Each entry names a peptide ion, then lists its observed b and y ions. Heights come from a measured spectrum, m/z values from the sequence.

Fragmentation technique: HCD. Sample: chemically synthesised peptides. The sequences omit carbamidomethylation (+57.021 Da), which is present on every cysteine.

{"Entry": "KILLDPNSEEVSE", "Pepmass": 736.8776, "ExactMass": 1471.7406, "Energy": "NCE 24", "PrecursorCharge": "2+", "peaks": [[148.060, 150, "y1"], [235.092, 999, "y2"], [242.186, 30, "b2"], [334.161, 120, "y3"], [355.270, 60, "b3"], [463.203, 30, "y4"], [468.354, 210, "b4"], [505.779, 50, "b9²⁺"], [570.301, 320, "b10²⁺"], [583.381, 300, "b5"], [619.835, 240, "b11²⁺"], [663.351, 240, "b12²⁺"], [794.477, 50, "b7"], [881.509, 40, "b8"], [890.374, 160, "y8"], [1005.401, 70, "y9"], [1010.552, 110, "b9"], [1118.485, 20, "y10"], [1139.594, 410, "b10"], [1231.569, 10, "y11"], [1238.663, 430, "b11"], [1325.695, 30, "b12"]]}

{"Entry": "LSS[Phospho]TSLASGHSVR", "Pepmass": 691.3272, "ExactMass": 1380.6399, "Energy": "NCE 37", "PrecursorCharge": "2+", "peaks": [[175.119, 110, "y1"], [201.123, 30, "b2"], [274.187, 40, "y2"], [321.670, 40, "y6²⁺"], [357.188, 60, "y7²⁺"], [361.219, 110, "y3"], [413.730, 30, "y8²⁺"], [457.246, 50, "y9²⁺"], [498.278, 80, "y4"], [555.300, 240, "y5"], [642.332, 679, "y6"], [713.369, 999, "y7"], [826.453, 410, "y8"], [913.485, 440, "y9"], [1014.533, 140, "y10"]]}

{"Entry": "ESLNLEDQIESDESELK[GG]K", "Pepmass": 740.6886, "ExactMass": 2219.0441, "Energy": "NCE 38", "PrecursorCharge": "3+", "peaks": [[147.113, 280, "y1"], [217.082, 390, "b2"], [330.166, 130, "b3"], [389.251, 999, "y2"], [444.209, 160, "b4"], [502.335, 589, "y3"], [557.293, 170, "b5"], [631.377, 150, "y4"], [718.409, 400, "y5"], [847.452, 210, "y6"], [962.479, 240, "y7"], [1049.511, 490, "y8"], [1178.554, 529, "y9"], [1291.638, 130, "y10"]]}

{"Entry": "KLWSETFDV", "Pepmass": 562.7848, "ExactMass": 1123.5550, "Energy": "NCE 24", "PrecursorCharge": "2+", "peaks": [[118.086, 370, "y1"], [233.113, 619, "y2"], [242.186, 70, "b2"], [380.182, 80, "y3"], [428.266, 260, "b3"], [481.229, 50, "y4"], [504.245, 90, "b8²⁺"], [515.298, 40, "b4"], [610.272, 20, "y5"], [644.340, 160, "b5"], [697.304, 60, "y6"], [745.388, 300, "b6"], [883.383, 50, "y7"], [892.456, 569, "b7"], [1007.483, 999, "b8"]]}

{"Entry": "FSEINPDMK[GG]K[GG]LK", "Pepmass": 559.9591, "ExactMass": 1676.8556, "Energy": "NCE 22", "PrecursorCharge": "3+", "peaks": [[147.113, 120, "y1"], [235.108, 260, "b2"], [260.197, 40, "y2"], [364.150, 60, "b3"], [372.740, 20, "y4²⁺"], [438.260, 80, "y5²⁺"], [477.234, 30, "b4"], [502.335, 60, "y3"], [544.300, 370, "y7²⁺"], [601.322, 310, "y8²⁺"], [657.864, 290, "y9²⁺"], [722.385, 889, "y10²⁺"], [744.473, 50, "y4"], [765.901, 999, "y11²⁺"], [875.513, 50, "y5"], [1087.593, 140, "y7"], [1201.636, 30, "y8"]]}

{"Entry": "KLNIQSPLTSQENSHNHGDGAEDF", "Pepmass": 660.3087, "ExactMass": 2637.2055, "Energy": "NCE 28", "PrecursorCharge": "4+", "peaks": [[166.086, 999, "y1"], [242.186, 50, "b2"], [281.113, 400, "y2"], [342.706, 130, "b6²⁺"], [356.229, 80, "b3"], [391.232, 140, "b7²⁺"], [469.313, 200, "b4"], [498.298, 60, "b9²⁺"], [597.372, 160, "b5"], [652.277, 90, "y18³⁺"], [684.404, 549, "b6"], [710.263, 40, "y7"], [720.014, 60, "b20³⁺"], [743.693, 80, "b21³⁺"], [778.803, 100, "y14²⁺"], [786.707, 150, "b22³⁺"], [822.319, 320, "y15²⁺"], [825.049, 629, "b23³⁺"], [872.843, 539, "y16²⁺"], [894.541, 150, "b8"], [929.385, 110, "y17²⁺"], [977.912, 240, "y18²⁺"], [1021.428, 60, "y19²⁺"]]}

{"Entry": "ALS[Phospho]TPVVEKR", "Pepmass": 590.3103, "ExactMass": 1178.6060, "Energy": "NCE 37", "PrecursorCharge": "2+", "peaks": [[175.119, 180, "y1"], [185.128, 90, "b2"], [303.214, 220, "y2"], [364.227, 190, "y6²⁺"], [414.751, 20, "y7²⁺"], [432.257, 100, "y3"], [531.325, 200, "y4"], [630.393, 180, "y5"], [727.446, 999, "y6"], [828.494, 120, "y7"], [995.492, 20, "y8"]]}